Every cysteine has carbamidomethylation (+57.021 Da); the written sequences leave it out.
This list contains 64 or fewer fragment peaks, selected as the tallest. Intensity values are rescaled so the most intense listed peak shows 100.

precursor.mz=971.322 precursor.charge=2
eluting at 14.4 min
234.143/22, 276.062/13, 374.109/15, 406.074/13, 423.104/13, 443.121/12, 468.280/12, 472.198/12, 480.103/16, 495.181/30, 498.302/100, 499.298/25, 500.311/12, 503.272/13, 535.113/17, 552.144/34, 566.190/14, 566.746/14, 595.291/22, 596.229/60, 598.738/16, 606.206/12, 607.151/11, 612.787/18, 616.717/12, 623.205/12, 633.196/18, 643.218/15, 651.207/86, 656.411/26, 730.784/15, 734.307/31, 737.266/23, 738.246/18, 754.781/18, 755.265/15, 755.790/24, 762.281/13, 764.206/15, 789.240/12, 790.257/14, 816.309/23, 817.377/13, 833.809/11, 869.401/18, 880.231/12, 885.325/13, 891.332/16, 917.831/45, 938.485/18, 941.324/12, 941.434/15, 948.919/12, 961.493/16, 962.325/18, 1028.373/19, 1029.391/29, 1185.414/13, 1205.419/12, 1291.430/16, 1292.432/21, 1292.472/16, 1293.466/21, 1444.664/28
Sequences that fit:
* CDM(ox)EVSCP(ox)DGYTCCR (0.70)
Observed mass: 1940.629 Da
Marked peaks:
234.143/22 ?, 276.062/13 b2+, 374.109/15 ?, 406.074/13 ?, 423.104/13 b3+, 443.121/12 ?, 468.280/12 ?, 472.198/12 ?, 480.103/16 ?, 495.181/30 y3+, 498.302/100 ?, 499.298/25 ?, 500.311/12 ?, 503.272/13 ?, 535.113/17 ?, 552.144/34 b4+, 566.190/14 ?, 566.746/14 ?, 595.291/22 ?, 596.229/60 y4+, 598.738/16 ?, 606.206/12 ?, 607.151/11 ?, 612.787/18 ?, 616.717/12 ?, 623.205/12 ?, 633.196/18 b5-H2O+, 643.218/15 ?, 651.207/86 b5+, 656.411/26 ?, 730.784/15 ?, 734.307/31 ?, 737.266/23 ?, 738.246/18 b6+, 754.781/18 ?, 755.265/15 ?, 755.790/24 ?, 762.281/13 ?, 764.206/15 ?, 789.240/12 ?, 790.257/14 ?, 816.309/23 y6+, 817.377/13 ?, 833.809/11 y13++, 869.401/18 ?, 880.231/12 ?, 885.325/13 ?, 891.332/16 y14++, 917.831/45 ?, 938.485/18 ?, 941.324/12 ?, 941.434/15 ?, 948.919/12 ?, 961.493/16 ?, 962.325/18 precursor-H2O++, 1028.373/19 ?, 1029.391/29 ?, 1185.414/13 ?, 1205.419/12 ?, 1291.430/16 y10+, 1292.432/21 y10+ isotope, 1292.472/16 ?, 1293.466/21 ?, 1444.664/28 ?

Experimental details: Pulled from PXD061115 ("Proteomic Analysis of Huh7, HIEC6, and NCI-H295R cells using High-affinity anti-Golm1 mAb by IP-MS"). Sample from Homo sapiens. Sample conditions: strain: NCI-H295R; treatment: control IgG pull-down; extract: immunoprecipitation. Cleavage enzyme: trypsin. Instrument | Bruker Daltonics timsTOF series.